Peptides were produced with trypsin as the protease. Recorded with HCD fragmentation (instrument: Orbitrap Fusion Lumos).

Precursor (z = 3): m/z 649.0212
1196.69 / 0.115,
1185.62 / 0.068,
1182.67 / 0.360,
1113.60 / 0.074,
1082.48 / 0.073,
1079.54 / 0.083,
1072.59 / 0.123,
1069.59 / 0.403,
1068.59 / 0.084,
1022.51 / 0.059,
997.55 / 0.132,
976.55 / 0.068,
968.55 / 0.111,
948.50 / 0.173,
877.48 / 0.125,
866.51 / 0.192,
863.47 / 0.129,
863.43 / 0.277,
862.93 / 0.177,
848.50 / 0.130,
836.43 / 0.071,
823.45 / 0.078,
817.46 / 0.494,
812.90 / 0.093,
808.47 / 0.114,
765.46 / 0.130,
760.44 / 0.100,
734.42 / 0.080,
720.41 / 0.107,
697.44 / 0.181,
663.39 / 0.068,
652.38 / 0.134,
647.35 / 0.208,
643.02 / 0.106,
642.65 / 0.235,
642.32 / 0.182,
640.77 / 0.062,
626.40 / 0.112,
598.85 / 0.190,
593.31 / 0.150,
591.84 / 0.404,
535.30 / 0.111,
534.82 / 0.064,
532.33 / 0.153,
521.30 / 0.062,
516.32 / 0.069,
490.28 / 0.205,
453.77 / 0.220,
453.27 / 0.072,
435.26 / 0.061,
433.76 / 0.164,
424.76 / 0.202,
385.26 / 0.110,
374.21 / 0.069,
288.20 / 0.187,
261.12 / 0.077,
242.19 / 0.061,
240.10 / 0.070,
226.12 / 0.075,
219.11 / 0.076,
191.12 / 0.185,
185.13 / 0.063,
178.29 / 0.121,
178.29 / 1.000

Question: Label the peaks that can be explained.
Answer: y7 at 817.46; y5 at 647.35; b9-H2O++ at 490.28; b8-H2O++ at 424.76; b8 at 866.51; y2 at 288.20; y8 at 948.50; b8++ at 433.76; y4 at 532.33; b11++ at 593.31; b6 at 652.38; b9 at 997.55; b7 at 765.46; b8-H2O at 848.50; y3 at 385.26; p-H2O+++ at 643.02; y6 at 760.44; y9 at 1079.54; b11 at 1185.62

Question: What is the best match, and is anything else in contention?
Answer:
#1 RLPVDALTMMGLDFPLR | confident